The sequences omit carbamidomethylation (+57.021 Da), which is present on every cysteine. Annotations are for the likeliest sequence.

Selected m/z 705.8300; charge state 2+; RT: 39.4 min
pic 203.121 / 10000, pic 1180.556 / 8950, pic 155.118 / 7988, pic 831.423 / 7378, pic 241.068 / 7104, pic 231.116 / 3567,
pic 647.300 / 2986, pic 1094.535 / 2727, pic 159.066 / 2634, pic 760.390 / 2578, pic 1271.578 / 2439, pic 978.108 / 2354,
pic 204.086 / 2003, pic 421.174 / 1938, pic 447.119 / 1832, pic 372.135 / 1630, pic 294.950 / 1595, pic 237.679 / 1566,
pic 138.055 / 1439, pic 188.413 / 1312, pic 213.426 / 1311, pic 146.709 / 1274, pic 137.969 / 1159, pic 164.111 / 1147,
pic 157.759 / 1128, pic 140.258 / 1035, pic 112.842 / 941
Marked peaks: y5 = 647.300 | y6 +I = 760.390 | y7 +A = 831.423 | y10 +SDF = 1180.556 | b2 +VM = 231.116 | a2 = 203.121 | int SDFA = 421.174
Best candidate: VMSDFAIN(deam)QEQK
Reliability: 35%
Competing matches: VMSDFAINQEQ(deam)K (25%); VMSDFAINQ(deam)EQK (25%)
Too few site-determining ions to place the modification firmly.
Protein: Small ribosomal subunit protein mS39 (PTCD3, Q96EY7); Residues: 649-660; Protein's organism: Homo sapiens; Observed mass: 1409.645 Da

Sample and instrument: Organism(s): Homo sapiens. Digestion enzyme: trypsin. Fragmentation technique: HCD.